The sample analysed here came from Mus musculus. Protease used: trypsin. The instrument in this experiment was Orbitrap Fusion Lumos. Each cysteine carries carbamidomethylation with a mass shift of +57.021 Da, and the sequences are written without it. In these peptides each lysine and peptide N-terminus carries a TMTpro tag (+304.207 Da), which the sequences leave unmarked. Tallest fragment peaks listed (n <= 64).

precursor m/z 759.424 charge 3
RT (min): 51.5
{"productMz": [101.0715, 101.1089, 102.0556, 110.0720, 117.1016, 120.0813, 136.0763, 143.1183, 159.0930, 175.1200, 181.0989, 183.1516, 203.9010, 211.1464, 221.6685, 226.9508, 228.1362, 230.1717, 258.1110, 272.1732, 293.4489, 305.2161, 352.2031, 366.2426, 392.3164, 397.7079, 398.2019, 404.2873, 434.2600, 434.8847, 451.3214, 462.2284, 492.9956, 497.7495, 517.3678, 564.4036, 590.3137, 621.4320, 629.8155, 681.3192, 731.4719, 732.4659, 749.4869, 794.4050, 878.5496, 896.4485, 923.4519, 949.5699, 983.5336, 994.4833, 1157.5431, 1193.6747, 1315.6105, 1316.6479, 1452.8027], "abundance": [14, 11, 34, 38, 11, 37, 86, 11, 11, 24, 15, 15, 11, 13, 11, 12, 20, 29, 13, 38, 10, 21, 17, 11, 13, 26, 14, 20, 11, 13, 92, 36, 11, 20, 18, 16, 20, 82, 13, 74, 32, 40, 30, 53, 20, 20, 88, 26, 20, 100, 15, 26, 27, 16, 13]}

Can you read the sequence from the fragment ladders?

Charge 3+ and m/z 759.424 put the neutral mass of the precursor at 2275.250 Da.

Start at 19.018 (water plus a proton) and follow the y series from the C-terminus:
y1 451.3214: +432.3036 = K(+304.21)
y2 564.4036: +113.0822 = L/I
y3 621.4320: +57.0284 = G
y4 749.4869: +128.0549 = Q
Last y ion to whole peptide (MH+): 1526.77 = residues left unassigned

b ions: N-terminus first, starting mass one proton (1.007):
b1 434.2600: +433.2527 = E with the terminal +304.21
b3 681.3192: +247.0592 = a gap that fits C(+57.02) + S (order open)
b4 794.4050: +113.0858 = L/I
b5 923.4519: +129.0469 = E
b6 994.4833: +71.0314 = A
b7 1157.5431: +163.0598 = Y
b9 1315.6105: +158.0674 = a gap that fits A + S, or G + T (order open)

From b 1315.6105, y 749.4869 and the neutral mass: 212.17 = a gap that fits L/I + V (order open)

Combined: E<gap 247.0592>LEAY<gap 158.0674><gap 212.17>QGLK. These steps give only the mass of each gap. Leu and Ile weigh the same, so both are written L.

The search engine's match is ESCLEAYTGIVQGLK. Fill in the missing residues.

247.0592 Da is SC(+57.02), whose residues add up to 247.063.
158.0674 Da is TG, whose residues add up to 158.069.
212.17 Da is IV, whose residues add up to 212.152.
Total: 2275.238 Da calculated, 2275.250 Da from the precursor.

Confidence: 99%
Marked peaks:
m/z 101.0715: imm(Q)
m/z 102.0556: imm(E)
m/z 136.0763: imm(Y)
m/z 228.1362: int VQ
m/z 305.2161: tag ion
m/z 434.2600: b1
m/z 451.3214: y1
m/z 564.4036: y2
m/z 621.4320: y3
m/z 681.3192: b3
m/z 731.4719: y4-H2O
m/z 732.4659: y4-NH3
m/z 749.4869: y4
m/z 794.4050: b4
m/z 923.4519: b5
m/z 994.4833: b6
m/z 1157.5431: b7
m/z 1315.6105: b9